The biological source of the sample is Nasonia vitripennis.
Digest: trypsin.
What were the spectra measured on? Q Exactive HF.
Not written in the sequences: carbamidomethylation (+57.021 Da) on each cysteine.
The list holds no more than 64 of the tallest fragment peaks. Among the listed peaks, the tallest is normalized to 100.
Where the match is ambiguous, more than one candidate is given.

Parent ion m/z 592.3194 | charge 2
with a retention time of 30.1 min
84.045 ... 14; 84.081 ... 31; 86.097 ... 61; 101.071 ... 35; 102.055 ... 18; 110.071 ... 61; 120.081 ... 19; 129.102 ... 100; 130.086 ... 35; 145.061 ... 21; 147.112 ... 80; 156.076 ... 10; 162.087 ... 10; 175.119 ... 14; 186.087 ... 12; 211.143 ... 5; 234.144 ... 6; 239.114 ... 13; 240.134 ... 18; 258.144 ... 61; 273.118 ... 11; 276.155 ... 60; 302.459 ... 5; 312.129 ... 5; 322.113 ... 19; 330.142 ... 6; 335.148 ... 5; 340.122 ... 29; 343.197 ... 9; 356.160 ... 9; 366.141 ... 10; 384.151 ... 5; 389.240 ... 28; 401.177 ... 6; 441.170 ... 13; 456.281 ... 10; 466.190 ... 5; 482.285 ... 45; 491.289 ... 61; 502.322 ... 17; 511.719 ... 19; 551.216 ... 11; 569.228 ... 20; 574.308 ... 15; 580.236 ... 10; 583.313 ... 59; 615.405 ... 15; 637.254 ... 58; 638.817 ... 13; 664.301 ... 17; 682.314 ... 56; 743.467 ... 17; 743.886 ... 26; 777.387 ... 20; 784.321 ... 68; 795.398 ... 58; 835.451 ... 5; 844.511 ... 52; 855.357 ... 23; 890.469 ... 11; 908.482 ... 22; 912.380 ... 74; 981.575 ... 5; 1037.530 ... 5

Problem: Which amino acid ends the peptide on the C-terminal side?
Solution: Lysine (K)

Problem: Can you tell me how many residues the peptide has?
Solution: Its length is 10 residues.

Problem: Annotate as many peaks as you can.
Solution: 147.112: y_1; 276.155: y_2; 389.240: y_3; 502.322: y_4; 615.405: y_5; 743.467: y_6; 844.511: y_7; 981.575: y_8; 491.289: y_8(2+); 340.122: b_3; 441.170: b_4; 569.228: b_5; 682.314: b_6; 795.398: b_7; 908.482: b_8; 1037.530: b_9; 129.102: y_1-H2O; 130.086: y_1-NH3; 258.144: y_2-H2O; 482.285: y_8-H2O(2+); 322.113: b_3-H2O; 551.216: b_5-H2O; 664.301: b_6-H2O; 777.387: b_7-H2O; 890.469: b_8-H2O; 312.129: a_3; 583.313: prec-H2O(2+); 239.114: internal-HT; 343.197: internal-TQL; 456.281: internal-TQLL; 84.045: imm E-H2O; 84.081: imm K-NH3; 86.097: imm L/I; 101.071: imm Q; 102.055: imm E; 110.071: imm H

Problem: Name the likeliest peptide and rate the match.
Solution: SDHTQLLIEK, probability 99%

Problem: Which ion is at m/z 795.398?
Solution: m/z 795.398 = b_7; the first 7 residues (SDHTQLL), charge 1+.

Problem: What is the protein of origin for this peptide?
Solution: non-specific serine/threonine protein kinase (A0A7M7T6N7), residues 6673 to 6682; number of other genes with the same peptide: 9.

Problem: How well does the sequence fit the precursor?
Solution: With a calculated m/z of 592.3195, the error comes to -0.2 ppm.